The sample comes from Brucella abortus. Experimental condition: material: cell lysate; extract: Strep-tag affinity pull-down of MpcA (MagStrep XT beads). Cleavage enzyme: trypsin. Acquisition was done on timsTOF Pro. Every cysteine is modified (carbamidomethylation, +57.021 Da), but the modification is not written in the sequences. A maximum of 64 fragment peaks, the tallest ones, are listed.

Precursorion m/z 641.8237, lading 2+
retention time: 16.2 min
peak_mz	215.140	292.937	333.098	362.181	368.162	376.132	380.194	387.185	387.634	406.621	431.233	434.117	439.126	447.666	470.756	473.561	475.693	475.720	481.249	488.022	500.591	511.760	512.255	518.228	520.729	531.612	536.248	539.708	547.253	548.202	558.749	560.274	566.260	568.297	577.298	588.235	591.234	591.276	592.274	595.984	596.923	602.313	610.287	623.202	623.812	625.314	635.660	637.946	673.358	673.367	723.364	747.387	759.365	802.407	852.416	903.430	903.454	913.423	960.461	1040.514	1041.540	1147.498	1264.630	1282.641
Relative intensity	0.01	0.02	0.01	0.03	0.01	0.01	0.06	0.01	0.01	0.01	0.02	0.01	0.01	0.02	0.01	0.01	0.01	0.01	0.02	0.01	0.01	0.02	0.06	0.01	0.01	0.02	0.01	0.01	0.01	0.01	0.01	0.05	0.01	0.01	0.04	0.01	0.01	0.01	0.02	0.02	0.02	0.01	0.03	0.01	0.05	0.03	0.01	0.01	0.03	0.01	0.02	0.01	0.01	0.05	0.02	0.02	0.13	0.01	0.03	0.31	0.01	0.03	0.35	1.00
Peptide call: ELHTELEQAGR, 0.99
Modifications: none; Elemental formula: C53H87N17O20; Calculated mass: 1281.6313 Da; Precursor mass error: +1.2 ppm; Explained intensity: 65%; Backbone bonds with an ion: 7 of 10; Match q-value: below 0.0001; From protein: Acyl-CoA dehydrogenase family protein (BruAb2_0626, Q577Z7); Stretches of unproven order: Q8-R11
Peak annotations: 215.140 a2; 362.181 b6++; 380.194 b3; 431.233 y4; 481.249 b4; 511.760 y9-H2O++; 512.255 y9-NH3++; 560.274 y5; 568.297 y10-H2O++; 577.298 y10++; 592.274 b5-H2O; 610.287 b5; 673.367 y6; 723.364 b6; 802.407 y7; 852.416 b7; 903.454 y8; 1040.514 y9; 1282.641 precursor